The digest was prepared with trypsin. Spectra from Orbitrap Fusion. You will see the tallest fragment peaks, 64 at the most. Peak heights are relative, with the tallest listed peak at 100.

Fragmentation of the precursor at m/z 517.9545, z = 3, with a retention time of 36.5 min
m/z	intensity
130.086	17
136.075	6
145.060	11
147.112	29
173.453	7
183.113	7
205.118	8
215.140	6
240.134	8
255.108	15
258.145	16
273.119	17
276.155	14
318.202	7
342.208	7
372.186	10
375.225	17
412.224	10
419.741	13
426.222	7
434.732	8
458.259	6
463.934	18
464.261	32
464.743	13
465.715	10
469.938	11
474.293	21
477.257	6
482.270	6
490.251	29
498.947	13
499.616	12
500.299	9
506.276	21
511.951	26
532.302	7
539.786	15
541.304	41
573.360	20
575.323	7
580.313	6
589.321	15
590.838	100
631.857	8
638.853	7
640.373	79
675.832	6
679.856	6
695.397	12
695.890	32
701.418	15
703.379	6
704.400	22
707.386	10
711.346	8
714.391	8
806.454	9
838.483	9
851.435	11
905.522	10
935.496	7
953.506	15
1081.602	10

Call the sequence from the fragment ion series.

The neutral mass is 1550.842 Da for the 3+ precursor at m/z 517.9545.

The y ions, taken from the C-terminus, build up from water plus a proton (19.018):
y1 147.112: +128.094 = K
y2 276.155: +129.043 = E
y3 375.225: +99.070 = V
y4 474.293: +99.068 = V
y5 573.360: +99.067 = V
y6 701.418: +128.058 = Q
y7 838.483: +137.065 = H
y8 953.506: +115.023 = D
y9 1081.602: +128.096 = K
Delta mass, final y ion to intact peptide (MH+): 470.25 = a gap, not read here

Start at 1.007 (a proton) and follow the b series from the N-terminus:
b2 145.060: +144.053 = a gap consistent with G + S
b3 273.119: +128.059 = Q
b4 372.186: +99.067 = V
b 851.435: +479.249 = a gap, not read here

b 372.186 plus y 1081.602 differs from the neutral mass plus two protons by 99.07 = V

Result: <gap 144.053>QVVKDHQVVVEK, incomplete where a mass is shown.

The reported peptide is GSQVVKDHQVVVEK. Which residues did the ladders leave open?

144.053 = GS (calculated 144.053)
Peptide mass: 1550.842 Da (calculated).

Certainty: very strong, 99%
Peak identities:
130.086	y_1-NH3
145.060	b_2
147.112	y_1
255.108	b_3-H2O
258.145	y_2-H2O
273.119	b_3
276.155	y_2
342.208	y_6-H2O(2+)
372.186	b_4
375.225	y_3
419.741	y_7(2+)
426.222	b_8(2+)
464.261	int(HQVV)
469.938	y_12(3+)
474.293	y_4
477.257	y_8(2+)
490.251	b_9(2+)
498.947	y_13(3+)
511.951	p-H2O(3+)
532.302	y_9-H2O(2+)
539.786	b_10(2+)
541.304	y_9(2+)
573.360	y_5
580.313	b_11-H2O(2+)
589.321	b_11(2+)
590.838	y_10(2+)
631.857	y_11-NH3(2+)
638.853	b_12(2+)
640.373	y_11(2+)
695.397	y_12-H2O(2+)
695.890	y_12-NH3(2+)
701.418	y_6
703.379	b_13(2+)
704.400	y_12(2+)
838.483	y_7
851.435	b_8
935.496	y_8-H2O
953.506	y_8
1081.602	y_9